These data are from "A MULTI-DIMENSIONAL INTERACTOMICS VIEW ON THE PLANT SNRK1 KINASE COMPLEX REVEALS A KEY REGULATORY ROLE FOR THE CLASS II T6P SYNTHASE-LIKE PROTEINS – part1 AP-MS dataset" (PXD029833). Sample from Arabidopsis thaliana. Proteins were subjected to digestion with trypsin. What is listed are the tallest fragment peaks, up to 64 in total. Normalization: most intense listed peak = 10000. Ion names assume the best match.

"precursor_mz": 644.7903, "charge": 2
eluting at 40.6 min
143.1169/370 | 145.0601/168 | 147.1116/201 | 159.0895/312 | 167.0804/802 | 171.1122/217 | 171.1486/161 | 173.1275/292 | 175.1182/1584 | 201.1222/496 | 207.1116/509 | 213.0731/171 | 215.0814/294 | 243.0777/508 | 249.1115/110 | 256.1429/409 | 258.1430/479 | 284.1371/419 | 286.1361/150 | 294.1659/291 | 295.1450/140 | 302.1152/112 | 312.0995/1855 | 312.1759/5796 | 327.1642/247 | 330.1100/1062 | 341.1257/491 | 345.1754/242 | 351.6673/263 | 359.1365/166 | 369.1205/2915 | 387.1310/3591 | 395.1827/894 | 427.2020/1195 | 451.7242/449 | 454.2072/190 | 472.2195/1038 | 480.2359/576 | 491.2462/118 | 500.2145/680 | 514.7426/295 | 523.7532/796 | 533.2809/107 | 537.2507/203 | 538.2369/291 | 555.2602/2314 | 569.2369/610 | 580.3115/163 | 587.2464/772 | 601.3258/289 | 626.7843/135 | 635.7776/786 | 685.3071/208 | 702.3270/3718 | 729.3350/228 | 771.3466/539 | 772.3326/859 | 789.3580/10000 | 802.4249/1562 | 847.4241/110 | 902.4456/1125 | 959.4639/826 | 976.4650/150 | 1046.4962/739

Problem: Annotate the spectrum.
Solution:
175.1182 y1
312.1759 y2
427.2020 y3
555.2602 y4
702.3270 y5
351.6673 y5(2+)
789.3580 y6
395.1827 y6(2+)
902.4456 y7
451.7242 y7(2+)
959.4639 y8
480.2359 y8(2+)
1046.4962 y9
523.7532 y9(2+)
243.0777 b2
330.1100 b3
387.1310 b4
500.2145 b5
587.2464 b6
294.1659 y2-H2O
537.2507 y4-H2O
538.2369 y4-NH3
685.3071 y5-NH3
771.3466 y6-H2O
772.3326 y6-NH3
514.7426 y9-H2O(2+)
312.0995 b3-H2O
369.1205 b4-H2O
569.2369 b6-H2O
215.0814 a2
302.1152 a3
359.1365 a4
472.2195 a5
635.7776 precursor-H2O(2+)
143.1169 int(GL-CO)
145.0601 int(SG)
171.1122 int(GL)
173.1275 int(LS-CO)
201.1222 int(LS)
258.1430 int(SGL)
345.1754 int(SGLS)

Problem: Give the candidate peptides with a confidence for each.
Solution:
- (-17.03)-QMSGLSFQDHR 0.99